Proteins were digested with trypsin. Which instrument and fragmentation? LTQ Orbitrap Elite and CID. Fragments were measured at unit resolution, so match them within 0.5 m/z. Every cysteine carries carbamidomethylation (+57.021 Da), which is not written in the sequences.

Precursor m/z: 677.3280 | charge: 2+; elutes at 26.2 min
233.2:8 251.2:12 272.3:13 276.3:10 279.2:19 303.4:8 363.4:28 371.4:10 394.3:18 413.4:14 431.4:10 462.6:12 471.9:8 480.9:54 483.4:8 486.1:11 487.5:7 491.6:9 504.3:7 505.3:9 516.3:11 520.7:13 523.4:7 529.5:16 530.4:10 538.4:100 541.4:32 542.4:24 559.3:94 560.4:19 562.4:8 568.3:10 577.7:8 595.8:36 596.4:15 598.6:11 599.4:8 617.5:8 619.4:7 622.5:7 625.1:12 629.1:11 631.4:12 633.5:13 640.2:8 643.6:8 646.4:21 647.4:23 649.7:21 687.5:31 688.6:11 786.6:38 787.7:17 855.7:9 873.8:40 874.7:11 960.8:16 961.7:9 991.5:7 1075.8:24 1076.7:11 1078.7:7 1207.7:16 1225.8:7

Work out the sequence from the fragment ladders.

The precursor m/z of 677.3280 at charge 2+ translates to a neutral mass of 1352.641 Da.

Reading the y ions from the C-terminus, with water plus a proton (19.018) as the start:
y2 276.3: +257.3 = a gap (could be A + W, or C(+57.02) + P, or E + K/Q, or R + T, in either order)
y3 363.4: +87.1 = S
y4 462.6: +99.2 = V
y5 559.3: +96.7 = P
y6 687.5: +128.2 = K/Q
y7 786.6: +99.1 = V
y8 873.8: +87.2 = S
y9 960.8: +87.0 = S
y10 1075.8: +115.0 = D
Interval from the last y ion to the full peptide (MH+): 277.8 = a gap (could be D + Y, or F + M, or M + M(+15.99), in either order)

Reading the b ions from the N-terminus, with a proton (1.007) as the start:
b2 279.2: +278.2 = a gap (could be D + Y, or F + M, or M + M(+15.99), in either order)
b3 394.3: +115.1 = D
b5 568.3: +174.0 = possibly S + S
b ion 991.5: +423.2 = an unresolved gap
b ion 1078.7: +87.2 = S
b ion 1207.7: +129.0 = E
MH+ less water exceeds the last b ion by 127.9, corresponding to K/Q

From these steps alone: [278.2 Da]DSSV(K/Q)PVSE(K/Q).

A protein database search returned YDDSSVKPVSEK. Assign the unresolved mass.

278.2: YD, 278.090 by calculation
Total: 1352.646 Da calculated, 1352.641 Da from the precursor.

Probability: 99%
Fragment ions: 251.2 a2 | 276.3 y2 | 279.2 b2 | 363.4 y3 | 394.3 b3 | 462.6 y4 | 471.9 y9-H2O++ | 480.9 y9++ | 538.4 y10++ | 541.4 y5-H2O | 559.3 y5 | 560.4 y5 isotope | 568.3 b5 | 687.5 y6 | 688.6 y6 isotope | 786.6 y7 | 787.7 y7 isotope | 855.7 y8-H2O | 873.8 y8 | 874.7 y8 isotope | 960.8 y9 | 961.7 y9 isotope | 991.5 b9 | 1075.8 y10 | 1076.7 y10 isotope | 1078.7 b10 | 1207.7 b11